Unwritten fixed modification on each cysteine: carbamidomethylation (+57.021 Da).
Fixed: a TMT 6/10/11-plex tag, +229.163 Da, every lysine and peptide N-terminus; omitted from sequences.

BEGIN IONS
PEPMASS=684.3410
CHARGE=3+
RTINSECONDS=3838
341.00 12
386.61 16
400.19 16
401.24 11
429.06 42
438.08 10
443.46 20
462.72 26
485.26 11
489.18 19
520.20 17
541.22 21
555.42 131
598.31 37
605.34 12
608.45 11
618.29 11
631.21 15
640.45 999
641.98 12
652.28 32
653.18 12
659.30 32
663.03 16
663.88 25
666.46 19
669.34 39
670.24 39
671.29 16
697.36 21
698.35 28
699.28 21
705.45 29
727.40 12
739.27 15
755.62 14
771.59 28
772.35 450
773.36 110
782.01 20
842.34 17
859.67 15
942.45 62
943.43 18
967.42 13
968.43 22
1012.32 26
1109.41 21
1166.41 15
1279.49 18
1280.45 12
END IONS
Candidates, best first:
* TGTP(ox)GLP(ox)GPP(ox)GPM(ox)GPPGDR	0.55
* TGTP(ox)GLP(ox)GPP(ox)GP(ox)MGPPGDR	0.15
* anything else	0.30
Fragment matches, taking the likeliest candidate: y5+ (541.22); y11++ (555.42); y6+ (598.31); y13++ (640.45); b5+ (659.30); b6+ (772.35); b6+ isotope (773.36); y16++ (782.01); b8+ (942.45); b8+ isotope (943.43); y10+ (1012.32); y11+ (1109.41); y13+ (1279.49); y13+ isotope (1280.45)

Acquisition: The sample was prepared from Mus musculus. Whole eyes minus lens; reduction, alkylation, ethanol-chloroform precipitation, trypsin digestion, TMT11 labelling, pooled, high-pH reversed-phase fractionation into 12 fractions, SPS-MS3 on Orbitrap Fusion Lumos. Peptides were produced with trypsin as the protease. The measurements used Orbitrap Fusion Lumos as the mass spectrometer and CID for fragmentation. Fragment m/z values are accurate only to about 0.5.